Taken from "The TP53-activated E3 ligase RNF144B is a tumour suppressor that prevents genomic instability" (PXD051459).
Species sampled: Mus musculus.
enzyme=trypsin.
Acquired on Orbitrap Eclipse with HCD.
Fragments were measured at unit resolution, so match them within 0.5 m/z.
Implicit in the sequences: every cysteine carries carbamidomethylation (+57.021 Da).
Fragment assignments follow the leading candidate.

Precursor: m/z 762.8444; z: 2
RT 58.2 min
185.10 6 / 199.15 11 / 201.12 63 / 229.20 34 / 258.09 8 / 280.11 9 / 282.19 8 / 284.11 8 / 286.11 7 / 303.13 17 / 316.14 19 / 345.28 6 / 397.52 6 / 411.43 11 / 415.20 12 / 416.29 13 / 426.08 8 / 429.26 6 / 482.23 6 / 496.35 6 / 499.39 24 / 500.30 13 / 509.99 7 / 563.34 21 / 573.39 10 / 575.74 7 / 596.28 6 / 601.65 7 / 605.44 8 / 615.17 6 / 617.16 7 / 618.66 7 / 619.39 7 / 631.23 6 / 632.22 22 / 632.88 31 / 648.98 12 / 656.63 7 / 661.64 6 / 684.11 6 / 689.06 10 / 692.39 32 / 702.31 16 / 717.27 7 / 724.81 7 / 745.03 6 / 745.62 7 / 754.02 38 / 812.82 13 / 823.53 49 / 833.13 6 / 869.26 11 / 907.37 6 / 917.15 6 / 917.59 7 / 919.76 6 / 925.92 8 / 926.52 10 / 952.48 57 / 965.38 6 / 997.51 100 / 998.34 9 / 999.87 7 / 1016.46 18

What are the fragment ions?
303.13 [y2], 416.29 [y3], 563.34 [y4], 692.39 [y5], 823.53 [y6], 952.48 [y7], 605.44 [y9++], 648.98 [y10++], 229.20 [b2], 316.14 [b3], 573.39 [b5], 702.31 [b6], 286.11 [y2-NH3], 201.12 [a2], 754.02 [parent-H2O++]

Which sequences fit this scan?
{"PMSQEEMEFIQR": "very strong"}

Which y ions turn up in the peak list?
y2, y3, y4, y5, y6, y7, y9 and y10.

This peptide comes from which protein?
Alpha-ketoglutarate dehydrogenase component 4 (Kgd4, Q9CQX8), residues 87 to 98; the same sequence is also encoded elsewhere (other genes: 1).